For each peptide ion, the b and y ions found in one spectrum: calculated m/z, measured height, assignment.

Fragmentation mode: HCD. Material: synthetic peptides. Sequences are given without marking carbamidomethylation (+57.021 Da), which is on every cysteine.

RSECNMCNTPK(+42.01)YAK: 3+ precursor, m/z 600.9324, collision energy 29
147.113  24 y1+; 218.150  6 y2+; 324.132  5 b5++; 324.689  8 y5++; 373.183  7 b3+; 381.213  10 y3+;
389.652  21 b6++; 533.214  15 b4+; 551.319  6 y4+; 577.213  18 b9++; 647.257  100 b5+; 648.372  93 y5+;
749.419  28 y6+; 778.297  63 b6+; 863.462  58 y7+; 938.328  9 b7+; 1023.493  35 y8+; 1052.371  8 b8+;
1153.418  5 b9+

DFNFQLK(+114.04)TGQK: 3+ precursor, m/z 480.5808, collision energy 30
147.113  47 y1+; 263.103  25 b2+; 275.171  6 y2+; 332.193  29 y3+; 338.193  14 y5++; 377.146  22 b3+;
394.735  12 y6++; 433.241  100 y4+; 458.764  4 y7++; 524.214  11 b4+; 532.298  45 y8++; 589.320  25 y9++;
647.315  4 b10++; 675.378  49 y5+; 765.357  4 b6+; 788.462  48 y6+; 916.521  27 y7+; 1063.589  6 y8+;
1177.632  3 y9+

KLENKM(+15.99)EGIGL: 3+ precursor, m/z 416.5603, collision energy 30
132.102  95 y1+; 189.123  100 y2+; 242.186  10 b2+; 243.140  2 b4++; 302.207  1 y3+; 359.229  1 y4+;
371.229  17 b3+; 380.705  2 b6++; 445.226  5 b7++; 473.737  32 b8++; 485.272  10 b4+; 530.279  9 b9++;
558.790  11 b10++; 613.367  7 b5+; 760.402  3 b6+; 889.445  3 b7+; 946.466  7 b8+

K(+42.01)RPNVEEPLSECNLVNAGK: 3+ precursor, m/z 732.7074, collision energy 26
147.113  10 y1+; 204.134  21 y2+; 275.171  7 y3+; 383.714  19 b6++; 389.214  31 y4+; 448.235  25 b7++;
488.283  17 y5+; 496.762  27 b8++; 553.304  4 b9++; 637.378  16 b5+; 651.330  68 y12++; 715.410  21 y7+;
766.421  31 b6+; 854.920  8 b14++; 875.440  26 y8+; 895.463  100 b7+; 996.994  7 b17++; 1004.483  24 y9+;
1091.515  40 y10+; 1105.600  7 b9+; 1301.652  18 y12+

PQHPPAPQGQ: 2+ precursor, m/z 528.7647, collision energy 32
147.076  39 y1+; 204.098  49 y2+; 226.119  45 b2+; 314.664  20 b6++; 332.156  3 y3+; 363.178  69 b3+;
427.219  30 b8++; 429.209  69 y4+; 455.730  12 b9++; 460.230  7 b4+; 500.246  4 y5+; 557.283  5 b5+;
597.299  10 y6+; 628.320  100 b6+; 694.352  55 y7+; 725.373  8 b7+; 831.411  6 y8+; 853.432  40 b8+;
910.453  28 b9+

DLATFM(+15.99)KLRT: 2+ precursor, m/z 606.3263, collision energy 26
120.066  14 y1+; 229.118  57 b2+; 276.167  18 y2+; 300.155  32 b3+; 389.251  12 y3+; 401.203  18 b4+;
406.228  7 y6++; 456.752  54 y7++; 492.271  100 y8++; 517.346  12 y4+; 546.797  54 b9++; 548.271  3 b5+;
548.813  56 y9++; 664.381  19 y5+; 695.307  2 b6+; 811.449  28 y6+; 823.402  2 b7+; 912.497  32 y7+;
936.486  6 b8+; 983.534  26 y8+

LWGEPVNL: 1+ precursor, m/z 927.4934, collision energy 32
246.145  48 y2+; 300.171  24 b2+; 345.213  6 y3+; 357.192  18 b3+; 442.266  100 y4+; 486.235  12 b4+;
571.309  3 y5+; 583.287  4 b5+; 682.356  7 b6+; 796.399  4 b7+; 814.409  3 y7+

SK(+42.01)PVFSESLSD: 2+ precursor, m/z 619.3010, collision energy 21
221.077  100 y2+; 258.145  39 b2+; 421.193  8 y4+; 452.724  13 b8++; 454.266  12 b4+; 509.266  9 b9++;
552.782  47 b10++; 601.334  27 b5+; 784.336  10 y7+; 817.409  12 b7+; 904.441  35 b8+; 980.457  11 y9+;
1017.525  10 b9+

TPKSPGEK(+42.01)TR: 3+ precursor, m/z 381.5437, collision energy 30
175.119  24 y1+; 199.108  8 b2+; 223.640  15 y3++; 256.147  4 b5++; 276.167  72 y2+; 284.658  13 b6++;
327.203  9 b3+; 365.198  39 y6++; 408.714  9 y7++; 414.235  31 b4+; 446.272  100 y3+; 472.762  24 y8++;
521.288  31 y9++; 568.309  16 b6+; 575.315  50 y4+; 632.336  54 y5+; 697.352  5 b7+; 729.389  75 y6+;
816.421  83 y7+; 944.516  6 y8+

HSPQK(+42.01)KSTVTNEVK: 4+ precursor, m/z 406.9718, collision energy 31
147.113  38 y1+; 225.098  84 b2+; 246.181  42 y2+; 250.142  2 b6+++; 295.661  7 y5++; 374.709  28 b6++;
375.224  16 y3+; 379.540  8 b10+++; 418.225  12 b7++; 450.210  25 b4+; 468.749  17 b8++; 489.267  59 y4+;
518.283  3 b9++; 590.314  100 y5+; 689.383  7 y6+

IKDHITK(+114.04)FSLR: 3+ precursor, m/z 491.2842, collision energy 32
175.119  29 y1+; 242.186  7 b2+; 261.655  8 y4++; 288.203  8 y2+; 375.235  31 y3+; 382.724  8 y5++;
433.248  10 y6++; 475.775  5 b7++; 494.272  27 b4+; 522.303  72 y4+; 549.309  6 b8++; 558.320  40 y8++;
607.356  16 b5+; 615.833  38 y9++; 679.881  100 y10++; 708.404  5 b6+; 764.441  27 y5+; 865.489  72 y6+;
978.573  31 y7+; 1230.659  5 y9+

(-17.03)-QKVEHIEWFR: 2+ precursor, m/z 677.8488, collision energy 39
175.119  100 y1+; 240.134  61 b2+; 322.187  25 y2+; 339.203  36 b3+; 444.230  34 y6++; 508.267  55 y3+;
605.304  39 b5+; 637.309  85 y4+; 750.393  96 y5+; 887.452  75 y6+; 1016.495  37 y7+; 1115.563  14 y8+

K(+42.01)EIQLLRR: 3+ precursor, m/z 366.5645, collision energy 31
175.119  25 y1+; 279.198  4 y4++; 300.155  7 b2+; 331.220  2 y2+; 343.227  17 y5++; 399.769  77 y6++;
413.239  2 b3+; 444.304  3 y3+; 464.290  100 y7++; 557.388  4 y4+; 685.447  4 y5+